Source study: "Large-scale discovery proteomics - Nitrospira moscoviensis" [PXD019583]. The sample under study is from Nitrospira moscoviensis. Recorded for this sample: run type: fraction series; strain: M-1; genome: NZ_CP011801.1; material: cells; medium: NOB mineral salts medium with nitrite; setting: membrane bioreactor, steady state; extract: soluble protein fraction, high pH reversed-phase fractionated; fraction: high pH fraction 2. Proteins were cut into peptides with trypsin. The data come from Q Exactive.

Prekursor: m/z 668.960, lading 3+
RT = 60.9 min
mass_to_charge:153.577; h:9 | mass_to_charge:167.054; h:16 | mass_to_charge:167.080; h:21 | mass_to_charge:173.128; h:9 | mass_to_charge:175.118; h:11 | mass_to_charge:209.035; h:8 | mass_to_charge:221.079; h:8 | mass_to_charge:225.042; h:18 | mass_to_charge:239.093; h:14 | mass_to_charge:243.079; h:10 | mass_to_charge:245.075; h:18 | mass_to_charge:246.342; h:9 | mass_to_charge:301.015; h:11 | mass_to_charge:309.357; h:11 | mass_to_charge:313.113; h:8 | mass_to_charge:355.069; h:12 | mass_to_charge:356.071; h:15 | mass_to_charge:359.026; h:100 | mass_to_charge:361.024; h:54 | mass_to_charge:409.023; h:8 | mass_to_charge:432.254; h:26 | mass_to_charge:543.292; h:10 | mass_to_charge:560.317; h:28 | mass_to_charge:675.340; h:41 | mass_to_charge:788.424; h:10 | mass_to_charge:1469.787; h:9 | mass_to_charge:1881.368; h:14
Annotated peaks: 175.118 = y(1); 432.254 = y(4); 560.317 = y(5); 675.340 = y(6); 788.424 = y(7); 243.079 = b(2); 543.292 = y(5)-17
Candidate: (pyro)-QMDEYHASQGSLDQSLGR - 90%
PTMs: cyclisation to pyroglutamate on the N-terminus; Chemical formula: C82H125N25O32S; Monoisotopic mass: 2003.8643 Da; Bonds covered: 6 of 17; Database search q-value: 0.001; Order not shown by the fragments: Q1-M2, D3-S11, S15-G17